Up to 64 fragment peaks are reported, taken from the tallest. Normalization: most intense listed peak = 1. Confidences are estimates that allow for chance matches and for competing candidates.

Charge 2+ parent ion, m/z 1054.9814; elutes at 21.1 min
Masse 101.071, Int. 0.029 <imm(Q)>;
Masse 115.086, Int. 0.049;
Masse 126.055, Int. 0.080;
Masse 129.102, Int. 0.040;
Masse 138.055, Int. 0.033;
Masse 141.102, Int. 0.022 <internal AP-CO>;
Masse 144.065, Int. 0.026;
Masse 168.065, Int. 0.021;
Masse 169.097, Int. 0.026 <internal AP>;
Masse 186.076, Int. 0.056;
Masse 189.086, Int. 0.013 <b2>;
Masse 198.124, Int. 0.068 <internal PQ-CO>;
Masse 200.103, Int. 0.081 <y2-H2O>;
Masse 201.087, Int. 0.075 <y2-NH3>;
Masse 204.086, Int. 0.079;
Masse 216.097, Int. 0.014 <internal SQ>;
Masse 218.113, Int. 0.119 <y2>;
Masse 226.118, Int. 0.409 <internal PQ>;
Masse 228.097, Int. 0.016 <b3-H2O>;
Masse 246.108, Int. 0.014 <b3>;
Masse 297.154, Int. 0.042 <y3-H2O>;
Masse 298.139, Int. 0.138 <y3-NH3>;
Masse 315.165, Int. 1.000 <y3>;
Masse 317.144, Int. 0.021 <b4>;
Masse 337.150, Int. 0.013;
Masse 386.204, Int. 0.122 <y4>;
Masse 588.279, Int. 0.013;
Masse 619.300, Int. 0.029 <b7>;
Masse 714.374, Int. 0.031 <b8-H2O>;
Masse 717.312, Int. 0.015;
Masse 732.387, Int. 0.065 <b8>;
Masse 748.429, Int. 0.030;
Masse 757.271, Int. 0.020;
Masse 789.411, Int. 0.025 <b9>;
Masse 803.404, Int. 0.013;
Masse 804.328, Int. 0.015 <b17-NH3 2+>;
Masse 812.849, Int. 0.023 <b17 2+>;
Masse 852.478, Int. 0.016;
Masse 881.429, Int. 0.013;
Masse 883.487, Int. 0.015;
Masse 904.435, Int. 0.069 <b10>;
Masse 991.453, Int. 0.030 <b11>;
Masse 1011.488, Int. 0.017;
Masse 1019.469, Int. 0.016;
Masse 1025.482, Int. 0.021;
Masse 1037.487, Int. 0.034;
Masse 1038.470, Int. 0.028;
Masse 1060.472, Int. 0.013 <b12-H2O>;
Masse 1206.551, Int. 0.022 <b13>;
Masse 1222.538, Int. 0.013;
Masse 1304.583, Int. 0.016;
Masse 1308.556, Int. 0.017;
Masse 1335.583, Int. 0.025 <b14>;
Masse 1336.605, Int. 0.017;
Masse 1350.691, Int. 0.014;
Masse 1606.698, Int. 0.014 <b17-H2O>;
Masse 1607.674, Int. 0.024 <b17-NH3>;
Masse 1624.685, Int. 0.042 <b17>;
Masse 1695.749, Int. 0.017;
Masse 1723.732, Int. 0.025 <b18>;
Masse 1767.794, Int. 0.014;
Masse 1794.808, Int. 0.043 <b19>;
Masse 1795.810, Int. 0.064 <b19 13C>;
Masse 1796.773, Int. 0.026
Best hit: TSGASSKLGDSSQESSDVAPQA - 0.99
PTMs: none
Molecular formula: C83H137N25O39
Error: -1.1 ppm
Matched intensity: 78%
Cleavages seen: 14 of 21

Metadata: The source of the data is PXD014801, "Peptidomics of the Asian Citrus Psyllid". In terms of species, the sample is from Diaphorina citri. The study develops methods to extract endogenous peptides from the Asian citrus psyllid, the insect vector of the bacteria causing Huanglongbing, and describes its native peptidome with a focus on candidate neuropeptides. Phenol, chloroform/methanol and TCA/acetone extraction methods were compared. Peptides analyzed as is, no protease digest. Source instrument: Orbitrap Fusion Lumos.